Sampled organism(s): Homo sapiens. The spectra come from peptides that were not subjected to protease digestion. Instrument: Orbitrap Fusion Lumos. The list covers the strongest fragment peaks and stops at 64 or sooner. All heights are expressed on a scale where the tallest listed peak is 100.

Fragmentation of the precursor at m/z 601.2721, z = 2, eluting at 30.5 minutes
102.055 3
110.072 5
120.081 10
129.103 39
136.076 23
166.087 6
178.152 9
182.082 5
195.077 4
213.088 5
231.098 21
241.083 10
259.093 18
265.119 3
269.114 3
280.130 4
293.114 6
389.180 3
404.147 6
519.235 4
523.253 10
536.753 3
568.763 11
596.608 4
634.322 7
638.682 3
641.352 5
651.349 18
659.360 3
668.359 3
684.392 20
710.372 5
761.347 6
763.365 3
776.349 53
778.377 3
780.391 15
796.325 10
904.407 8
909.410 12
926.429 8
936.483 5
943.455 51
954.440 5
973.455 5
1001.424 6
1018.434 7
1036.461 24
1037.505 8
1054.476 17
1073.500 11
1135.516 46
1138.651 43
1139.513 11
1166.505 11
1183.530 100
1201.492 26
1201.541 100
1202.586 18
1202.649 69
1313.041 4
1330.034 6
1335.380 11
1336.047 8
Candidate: EEYEKKDNF 0.99
Modifications: none; Elemental formula: C53H76N12O20; Monoisotopic mass: 1200.5299 Da; Precursor mass error: -0.2 ppm; Cleavages seen: 7 of 8; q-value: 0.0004; Protein: Sodium/calcium exchanger 2 (SLC8A2, Q9UPR5); Residues: 599-607; Species: Homo sapiens; Precursor neutral mass: 1200.530 Da
Annotation: {"a1": 102.06, "Imm-F": 120.08, "Imm-Y": 136.08, "y1": 166.09, "a2": 231.10, "b2-H2O": 241.08, "b2": 259.09, "y2": 280.13, "b3-H2O": 404.15, "y4": 523.25, "y8²⁺": 536.75, "y5-NH3": 634.32, "y5": 651.35, "y6-NH3": 763.37, "y6": 780.39, "b7-H2O": 904.41, "y7-NH3": 926.43, "y7": 943.46, "b8": 1036.46, "prec": 1201.54}